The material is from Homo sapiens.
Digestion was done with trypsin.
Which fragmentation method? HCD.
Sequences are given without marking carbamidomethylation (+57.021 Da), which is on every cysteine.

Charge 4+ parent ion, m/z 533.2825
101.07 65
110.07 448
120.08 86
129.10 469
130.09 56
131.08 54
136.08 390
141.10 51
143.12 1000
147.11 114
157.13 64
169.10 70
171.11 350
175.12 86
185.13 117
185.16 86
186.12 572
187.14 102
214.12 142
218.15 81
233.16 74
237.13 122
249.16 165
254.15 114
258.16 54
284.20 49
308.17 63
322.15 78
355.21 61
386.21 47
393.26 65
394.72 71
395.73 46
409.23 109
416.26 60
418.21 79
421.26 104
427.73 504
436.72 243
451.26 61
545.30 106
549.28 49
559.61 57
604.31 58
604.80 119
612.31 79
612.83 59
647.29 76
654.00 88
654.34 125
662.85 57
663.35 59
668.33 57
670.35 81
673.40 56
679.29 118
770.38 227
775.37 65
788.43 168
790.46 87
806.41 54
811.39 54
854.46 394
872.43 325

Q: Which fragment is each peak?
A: 147.11 [y1], 218.15 [y2], 355.21 [y3], 612.31 [y5], 775.37 [y6], 872.43 [y7], 436.72 [y7²⁺], 770.38 [y14²⁺], 559.61 [y15³⁺], 654.00 [y18³⁺], 171.11 [b2], 284.20 [b3], 129.10 [y1-H2O], 130.09 [y1-NH3], 143.12 [a2], 308.17 [int. AVH], 421.26 [int. LAVH], 101.07 [imm. Q], 110.07 [imm. H], 136.08 [imm. Y], 654.34 [y18³⁺ M+1]

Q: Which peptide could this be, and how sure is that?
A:
1) AVLAVHPDKAAGQPYEQHAK - secure

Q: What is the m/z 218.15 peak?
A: Ion y2 is the peak at m/z 218.15: the last 2 residues (AK), charge 1+.

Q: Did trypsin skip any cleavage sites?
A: 1 missed: after K9.

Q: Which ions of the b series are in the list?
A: b2 and b3.